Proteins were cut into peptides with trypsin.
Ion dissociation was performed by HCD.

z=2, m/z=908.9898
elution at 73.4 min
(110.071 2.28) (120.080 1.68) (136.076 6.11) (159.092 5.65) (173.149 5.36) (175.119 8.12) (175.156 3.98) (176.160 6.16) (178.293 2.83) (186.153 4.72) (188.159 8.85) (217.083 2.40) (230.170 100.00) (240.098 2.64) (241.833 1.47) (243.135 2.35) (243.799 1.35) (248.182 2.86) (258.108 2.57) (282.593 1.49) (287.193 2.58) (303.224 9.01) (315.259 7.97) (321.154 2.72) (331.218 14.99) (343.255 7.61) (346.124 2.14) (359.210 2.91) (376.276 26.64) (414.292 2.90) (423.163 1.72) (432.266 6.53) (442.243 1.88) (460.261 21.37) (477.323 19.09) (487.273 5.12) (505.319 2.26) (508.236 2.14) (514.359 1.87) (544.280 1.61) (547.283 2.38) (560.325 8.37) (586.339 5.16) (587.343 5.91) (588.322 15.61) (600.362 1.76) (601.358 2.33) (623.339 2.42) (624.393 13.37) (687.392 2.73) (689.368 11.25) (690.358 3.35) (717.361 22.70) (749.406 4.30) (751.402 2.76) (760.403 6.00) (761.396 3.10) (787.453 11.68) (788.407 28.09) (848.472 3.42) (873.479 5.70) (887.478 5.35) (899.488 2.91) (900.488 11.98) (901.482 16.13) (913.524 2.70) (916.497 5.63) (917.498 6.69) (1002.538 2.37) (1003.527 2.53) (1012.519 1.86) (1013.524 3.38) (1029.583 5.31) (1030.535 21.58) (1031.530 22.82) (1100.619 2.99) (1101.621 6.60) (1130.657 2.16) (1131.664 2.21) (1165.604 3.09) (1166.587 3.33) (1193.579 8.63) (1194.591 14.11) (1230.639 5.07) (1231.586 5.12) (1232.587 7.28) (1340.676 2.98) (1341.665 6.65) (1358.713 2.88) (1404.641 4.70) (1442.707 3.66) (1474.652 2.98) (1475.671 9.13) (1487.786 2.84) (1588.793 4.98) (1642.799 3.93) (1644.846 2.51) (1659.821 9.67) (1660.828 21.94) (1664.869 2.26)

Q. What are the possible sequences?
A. (+229.16)-TEQEALEYFTK(+229.16)
Estimated confidence: 0.99
Not ruled out: n/a

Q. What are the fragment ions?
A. imm(F) (120.080); imm(Y) (136.076); tag ion (230.170); a1 (303.224); b1 (331.218); y1 (376.276); a2 (432.266); b2 (460.261); y2 (477.323); a3 (560.325); b3 (588.322); y3 (624.393); a4 (689.368); b4 (717.361); a5 (760.403); y4 (787.453); b5 (788.407); p-NH3(2+) (900.488); b6 (901.482); y5 (916.497); a7 (1002.538); b7-H2O (1012.519); y6 (1029.583); b7 (1030.535); b7 isotope (1031.530); y7 (1100.619); b8 (1193.579)

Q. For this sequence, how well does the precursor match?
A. A theoretical m/z of 908.9903 puts the error at -0.5 ppm.

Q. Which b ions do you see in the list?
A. b1, b2, b3, b4, b5, b6, b7 and b8.